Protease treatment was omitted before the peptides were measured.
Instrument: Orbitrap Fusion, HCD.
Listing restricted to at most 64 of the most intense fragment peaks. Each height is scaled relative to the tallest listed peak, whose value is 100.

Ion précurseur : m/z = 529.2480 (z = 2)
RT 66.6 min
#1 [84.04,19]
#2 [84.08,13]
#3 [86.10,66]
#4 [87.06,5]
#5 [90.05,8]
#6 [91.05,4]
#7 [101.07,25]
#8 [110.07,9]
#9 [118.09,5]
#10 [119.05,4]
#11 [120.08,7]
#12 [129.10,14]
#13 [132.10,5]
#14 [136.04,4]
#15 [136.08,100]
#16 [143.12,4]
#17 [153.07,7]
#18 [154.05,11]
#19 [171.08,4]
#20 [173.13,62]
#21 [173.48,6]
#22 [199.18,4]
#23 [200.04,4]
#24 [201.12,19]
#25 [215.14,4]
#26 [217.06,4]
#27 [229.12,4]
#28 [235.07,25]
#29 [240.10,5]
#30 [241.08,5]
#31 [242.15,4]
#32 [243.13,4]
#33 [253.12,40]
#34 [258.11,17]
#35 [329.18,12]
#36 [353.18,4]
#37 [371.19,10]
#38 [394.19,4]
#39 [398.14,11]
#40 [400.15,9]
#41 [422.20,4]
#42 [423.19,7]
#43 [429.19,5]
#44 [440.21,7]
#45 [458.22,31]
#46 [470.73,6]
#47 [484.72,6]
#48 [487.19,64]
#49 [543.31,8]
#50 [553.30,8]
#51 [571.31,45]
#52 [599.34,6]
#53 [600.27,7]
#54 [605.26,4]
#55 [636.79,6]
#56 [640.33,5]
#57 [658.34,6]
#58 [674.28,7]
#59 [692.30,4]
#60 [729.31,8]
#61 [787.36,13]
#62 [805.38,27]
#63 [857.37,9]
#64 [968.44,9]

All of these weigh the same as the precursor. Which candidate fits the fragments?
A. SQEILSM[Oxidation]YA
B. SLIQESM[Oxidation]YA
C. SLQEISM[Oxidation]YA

C, peptide SLQEISM[Oxidation]YA. Matched b and y ions stand at 10 for A, 10 for B and 14 for C.

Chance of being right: 99%
Annotated peaks: 90.05 y1 | 253.12 y2 | 400.15 y3 | 487.19 y4 | 600.27 y5 | 729.31 y6 | 857.37 y7 | 201.12 b2 | 329.18 b3 | 458.22 b4 | 571.31 b5 | 658.34 b6 | 805.38 b7 | 968.44 b8 | 423.19 y4-CH4SO | 440.21 b4-H2O | 553.30 b5-H2O | 640.33 b6-H2O | 787.36 b7-H2O | 173.13 a2 | 543.31 a5 | 215.14 int. EI-CO | 217.06 int. SM[Oxidation]-H2O | 235.07 int. SM[Oxidation] | 240.10 int. QE-H2O | 242.15 int. LQ | 243.13 int. EI | 258.11 int. QE | 353.18 int. LQE-H2O | 371.19 int. LQE | 398.14 int. SM[Oxidation]Y | 84.04 E-H2O immonium | 86.10 L/I immonium | 101.07 Q immonium | 136.08 Y immonium